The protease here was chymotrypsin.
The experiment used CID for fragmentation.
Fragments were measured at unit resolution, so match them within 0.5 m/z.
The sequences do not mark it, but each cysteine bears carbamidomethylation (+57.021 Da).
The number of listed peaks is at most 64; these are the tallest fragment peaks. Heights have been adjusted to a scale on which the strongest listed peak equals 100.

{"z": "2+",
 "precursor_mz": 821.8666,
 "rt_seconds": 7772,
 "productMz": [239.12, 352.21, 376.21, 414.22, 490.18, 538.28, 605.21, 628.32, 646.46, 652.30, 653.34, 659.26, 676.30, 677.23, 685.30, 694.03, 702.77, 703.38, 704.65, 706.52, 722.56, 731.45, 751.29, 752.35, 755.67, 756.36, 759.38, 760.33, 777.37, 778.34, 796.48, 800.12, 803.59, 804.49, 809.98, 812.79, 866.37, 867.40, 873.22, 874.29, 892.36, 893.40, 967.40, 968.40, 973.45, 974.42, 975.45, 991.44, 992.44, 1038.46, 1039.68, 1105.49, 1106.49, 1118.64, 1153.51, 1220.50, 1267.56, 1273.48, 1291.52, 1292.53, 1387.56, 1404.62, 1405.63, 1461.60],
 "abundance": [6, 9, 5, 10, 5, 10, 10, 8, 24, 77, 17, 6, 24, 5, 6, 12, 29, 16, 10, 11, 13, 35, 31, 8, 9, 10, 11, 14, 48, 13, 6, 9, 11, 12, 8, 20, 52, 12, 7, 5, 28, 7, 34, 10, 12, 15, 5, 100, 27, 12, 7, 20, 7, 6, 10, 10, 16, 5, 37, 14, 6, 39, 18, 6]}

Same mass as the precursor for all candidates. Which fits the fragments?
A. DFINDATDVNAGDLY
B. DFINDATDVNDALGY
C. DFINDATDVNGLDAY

DFINDATDVNDALGY, labeled B. Matching b and y ions: 17 for A, 22 for B and 17 for C.

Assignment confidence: almost certain
Fragment ions: 991.44 -> b9; 652.30 -> y6; 866.37 -> y8; 777.37 -> b7; 1404.62 -> b13; 1291.52 -> b12; 967.40 -> y9; 751.29 -> y7; 892.36 -> b8; 992.44 -> b9 iso1; 676.30 -> b6; 812.79 -> precursor-18^2; 1105.49 -> b10; 1405.63 -> b13 iso1; 653.34 -> y6 iso1; 1267.56 -> y12; 974.42 -> b9-17; 1292.53 -> b12 iso1; 760.33 -> b7-17; 778.34 -> b7 iso1; 1038.46 -> y10; 867.40 -> y8 iso1; 973.45 -> b9-18; 759.38 -> b7-18; 1220.50 -> b11; 538.28 -> y5; 605.21 -> b5; 1153.51 -> y11; 968.40 -> y9 iso1; 352.21 -> y3; 752.35 -> y7 iso1; 893.40 -> b8 iso1; 1106.49 -> b10 iso1; 1461.60 -> b14; 659.26 -> b6-17; 239.12 -> y2; 1387.56 -> b13-17; 376.21 -> b3; 975.45 -> b9-17 iso1; 677.23 -> b6 iso1; 1273.48 -> b12-18; 490.18 -> b4